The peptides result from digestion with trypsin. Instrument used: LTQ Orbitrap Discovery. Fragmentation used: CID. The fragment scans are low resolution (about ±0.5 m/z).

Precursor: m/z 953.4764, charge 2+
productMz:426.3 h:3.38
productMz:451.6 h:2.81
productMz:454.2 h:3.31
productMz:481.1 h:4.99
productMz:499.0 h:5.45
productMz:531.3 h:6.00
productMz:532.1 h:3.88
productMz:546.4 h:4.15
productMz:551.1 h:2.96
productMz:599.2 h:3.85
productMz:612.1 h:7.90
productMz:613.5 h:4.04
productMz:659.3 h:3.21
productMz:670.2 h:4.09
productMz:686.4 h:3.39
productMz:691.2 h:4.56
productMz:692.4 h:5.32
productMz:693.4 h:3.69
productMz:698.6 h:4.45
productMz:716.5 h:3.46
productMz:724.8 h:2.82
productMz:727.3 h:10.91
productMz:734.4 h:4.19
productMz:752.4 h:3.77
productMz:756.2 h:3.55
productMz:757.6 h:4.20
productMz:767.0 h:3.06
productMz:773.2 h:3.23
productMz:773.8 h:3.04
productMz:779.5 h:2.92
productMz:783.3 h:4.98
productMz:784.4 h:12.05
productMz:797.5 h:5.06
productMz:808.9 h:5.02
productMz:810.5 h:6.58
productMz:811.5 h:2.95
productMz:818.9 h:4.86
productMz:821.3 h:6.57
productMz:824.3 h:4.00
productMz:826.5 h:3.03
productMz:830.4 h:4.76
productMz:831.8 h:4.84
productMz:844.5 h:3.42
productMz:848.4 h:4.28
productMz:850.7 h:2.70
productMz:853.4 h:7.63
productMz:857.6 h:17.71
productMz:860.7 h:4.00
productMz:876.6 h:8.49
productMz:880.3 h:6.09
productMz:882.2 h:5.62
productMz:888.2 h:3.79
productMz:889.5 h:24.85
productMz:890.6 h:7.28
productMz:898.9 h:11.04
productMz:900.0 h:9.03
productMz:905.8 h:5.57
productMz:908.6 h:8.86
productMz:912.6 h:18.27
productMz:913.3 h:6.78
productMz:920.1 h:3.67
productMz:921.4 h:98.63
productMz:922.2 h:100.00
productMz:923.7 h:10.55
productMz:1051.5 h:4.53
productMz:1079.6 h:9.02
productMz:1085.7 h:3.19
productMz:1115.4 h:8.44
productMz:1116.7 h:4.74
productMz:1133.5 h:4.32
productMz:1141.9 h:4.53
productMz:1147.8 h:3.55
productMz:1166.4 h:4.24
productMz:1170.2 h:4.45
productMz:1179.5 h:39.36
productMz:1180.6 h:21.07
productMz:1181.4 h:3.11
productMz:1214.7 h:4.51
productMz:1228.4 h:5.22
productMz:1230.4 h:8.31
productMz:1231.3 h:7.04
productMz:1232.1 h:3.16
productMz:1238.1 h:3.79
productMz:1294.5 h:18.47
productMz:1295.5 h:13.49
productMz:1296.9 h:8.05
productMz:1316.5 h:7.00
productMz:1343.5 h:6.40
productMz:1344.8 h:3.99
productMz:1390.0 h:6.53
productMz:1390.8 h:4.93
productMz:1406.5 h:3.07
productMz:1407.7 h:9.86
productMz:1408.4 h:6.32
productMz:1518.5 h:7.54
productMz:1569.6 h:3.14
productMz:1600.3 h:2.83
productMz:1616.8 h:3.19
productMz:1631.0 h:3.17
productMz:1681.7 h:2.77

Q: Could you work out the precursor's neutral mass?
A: That works out to 1904.938 Da: (m/z − 1.00728) × 2.

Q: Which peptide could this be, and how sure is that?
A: (cam)-APSWIDTGLSEM(ox)RLEK
Certainty: strong, 90%
Competing matches: nothing close

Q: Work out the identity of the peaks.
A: y5 692.4; y6 821.3; y7 908.6; y10 1179.5; y11 1294.5; y12 1407.7; y15^2+ 889.5; b5 612.1; b6 727.3; b11 1214.7; b4-18 481.1; b12-18 1343.5; y10 13C 1180.6; y11 13C 1295.5

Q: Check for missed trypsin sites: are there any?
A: 1, on the C-terminal side of R13.

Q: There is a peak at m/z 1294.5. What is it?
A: m/z 1294.5 is due to y11, that is, the last 11 residues (DTGLSEMRLEK), charge 1+.

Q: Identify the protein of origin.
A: Alpha-crystallin B chain (Cryab, P23927), residues 57 to 72.